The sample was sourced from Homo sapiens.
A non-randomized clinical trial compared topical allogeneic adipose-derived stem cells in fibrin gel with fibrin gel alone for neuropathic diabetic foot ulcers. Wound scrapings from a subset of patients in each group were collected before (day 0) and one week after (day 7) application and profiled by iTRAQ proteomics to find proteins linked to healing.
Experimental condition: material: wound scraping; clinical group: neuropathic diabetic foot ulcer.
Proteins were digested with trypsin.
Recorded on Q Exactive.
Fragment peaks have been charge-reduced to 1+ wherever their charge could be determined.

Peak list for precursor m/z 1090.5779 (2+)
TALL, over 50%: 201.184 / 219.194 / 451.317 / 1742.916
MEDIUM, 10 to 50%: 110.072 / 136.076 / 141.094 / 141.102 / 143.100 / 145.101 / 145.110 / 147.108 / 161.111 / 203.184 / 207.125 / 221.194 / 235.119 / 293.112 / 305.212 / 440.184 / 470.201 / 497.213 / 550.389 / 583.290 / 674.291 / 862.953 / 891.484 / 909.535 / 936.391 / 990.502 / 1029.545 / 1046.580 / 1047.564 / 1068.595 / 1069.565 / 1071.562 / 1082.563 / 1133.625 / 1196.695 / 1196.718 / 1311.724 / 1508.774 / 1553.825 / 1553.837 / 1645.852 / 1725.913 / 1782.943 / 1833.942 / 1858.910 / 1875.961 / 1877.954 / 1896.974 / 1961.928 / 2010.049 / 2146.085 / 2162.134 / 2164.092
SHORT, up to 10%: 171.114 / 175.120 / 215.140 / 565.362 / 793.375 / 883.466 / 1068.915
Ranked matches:
* GLIDEVNQDFTNRINK(itraq8) (90%)
Mods: an iTRAQ 8-plex tag on K16
Chemical formula: C87[13C]7H154N27[15N]O31
Error: -5.8 ppm
Matched intensity: 15%
Precursor neutral mass: 2179.141 Da
Labelled peaks:
451.32  y1
565.36  y2
1196.70  y7
1311.72  y8
1553.84  y10
891.48  y12²⁺
1896.97  y13
2010.05  y14
171.11  b2
305.21  cleaved tag